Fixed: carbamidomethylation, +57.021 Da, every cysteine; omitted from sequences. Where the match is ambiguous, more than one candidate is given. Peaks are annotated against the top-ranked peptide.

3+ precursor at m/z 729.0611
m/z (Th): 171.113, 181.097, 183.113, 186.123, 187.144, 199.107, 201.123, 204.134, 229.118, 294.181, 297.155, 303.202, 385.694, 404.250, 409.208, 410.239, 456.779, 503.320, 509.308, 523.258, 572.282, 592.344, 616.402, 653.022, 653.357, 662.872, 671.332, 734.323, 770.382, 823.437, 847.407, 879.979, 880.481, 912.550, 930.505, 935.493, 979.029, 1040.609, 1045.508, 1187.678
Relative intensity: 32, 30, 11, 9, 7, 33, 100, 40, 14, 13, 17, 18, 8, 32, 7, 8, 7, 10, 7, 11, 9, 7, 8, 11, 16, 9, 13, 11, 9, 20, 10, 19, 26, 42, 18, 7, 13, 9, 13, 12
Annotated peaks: 204.13: y2 +GK; 303.20: y3 +V; 404.25: y4 +T; 503.32: y5 +V; 616.40: y6 +L; 912.55: y9 +PAQ; 456.78: y9++; 1040.61: y10 +Q; 1187.68: y11 +F; 662.87: y12++ +H; 823.44: y15++ +GYT; 879.98: y16++ +L; 930.51: y17++ +T; 979.03: y18++ +P; 653.02: y18+++; 229.12: b2 +DL; 186.12: y2-H2O; 409.21: b4-H2O; 201.12: a2; 171.11: LG internal; 181.10: PT-H2O internal; 199.11: PT internal; 297.16: QPA internal; 410.24: PAQL internal; 509.31: PAQLV internal; 653.36: y18+++ 13C; 880.48: y16++ 13C
Top hit: DLPTLGYTHFQPAQLVTVGK, firm, 99%
Mods: none | Error: +1.6 ppm | Backbone bonds with an ion: 13 of 19

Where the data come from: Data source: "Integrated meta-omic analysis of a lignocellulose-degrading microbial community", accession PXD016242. The proteins had been digested by trypsin. Setup: Q Exactive, HCD.